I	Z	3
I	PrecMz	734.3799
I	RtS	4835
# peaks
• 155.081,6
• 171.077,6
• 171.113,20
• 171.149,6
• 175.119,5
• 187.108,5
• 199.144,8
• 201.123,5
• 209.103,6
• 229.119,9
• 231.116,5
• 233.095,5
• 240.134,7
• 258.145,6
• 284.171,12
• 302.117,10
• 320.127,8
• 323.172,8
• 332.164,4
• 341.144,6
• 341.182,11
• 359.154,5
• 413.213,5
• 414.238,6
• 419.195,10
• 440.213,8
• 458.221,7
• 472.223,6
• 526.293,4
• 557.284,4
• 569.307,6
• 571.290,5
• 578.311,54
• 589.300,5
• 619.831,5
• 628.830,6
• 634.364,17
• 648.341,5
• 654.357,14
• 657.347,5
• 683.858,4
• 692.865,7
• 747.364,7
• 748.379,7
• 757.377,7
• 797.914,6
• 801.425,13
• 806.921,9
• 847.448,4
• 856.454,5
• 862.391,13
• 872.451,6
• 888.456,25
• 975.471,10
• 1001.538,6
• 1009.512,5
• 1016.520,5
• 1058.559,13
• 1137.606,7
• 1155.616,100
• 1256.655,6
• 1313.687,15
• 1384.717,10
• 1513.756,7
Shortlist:
* GISTMVVEAGTPGLSFGALEHK, 99%
Modified residues: none
Monoisotopic mass: 2200.1198 Da
Mass error: -0.9 ppm
Explained intensity: 80%
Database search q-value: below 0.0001
Organism: Paracoccus denitrificans
Order not fixed by the main ion series: G1-I2, T4-M5, G17-A18, H21-K22
What each peak is: 155.08 is int(PG), 171.11 is b2, 171.15 is int(VV-CO), 199.14 is int(VV), 201.12 is int(IS), 229.12 is int(VE), 231.12 is int(MV), 233.10 is int(TM), 240.13 is b3-H2O, 258.15 is b3, 284.17 is y2, 302.12 is int(STM-H2O), 320.13 is int(STM), 332.16 is int(TMV), 341.18 is b4-H2O, 359.15 is int(EAGT), 413.21 is y3, 419.20 is int(STMV), 472.22 is b5-H2O, 526.29 is y4, 569.31 is y11-H2O 2+, 571.29 is b6-H2O, 578.31 is y11 2+, 589.30 is b6, 619.83 is y12-H2O 2+, 628.83 is y12 2+, 648.34 is y13-H2O 2+, 654.36 is y6, 657.35 is y13 2+, 683.86 is y14-H2O 2+, 692.87 is y14 2+, 748.38 is y15-H2O 2+, 757.38 is y15 2+, 797.91 is y16-H2O 2+, 801.43 is y7, 806.92 is y16 2+, 847.45 is y17-H2O 2+, 856.45 is y17 2+, 888.46 is b9, 1001.54 is y9, 1058.56 is y10, 1137.61 is y11-H2O, 1155.62 is y11, 1256.66 is y12, 1313.69 is b14, 1384.72 is y14, 1513.76 is y15

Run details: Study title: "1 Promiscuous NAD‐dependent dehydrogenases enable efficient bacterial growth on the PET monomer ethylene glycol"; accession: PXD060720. Source species: Paracoccus denitrificans SD1. Sample conditions: material: cells. enzyme=trypsin. Mass spectrometer: Orbitrap Exploris 480. Fragmentation method: HCD.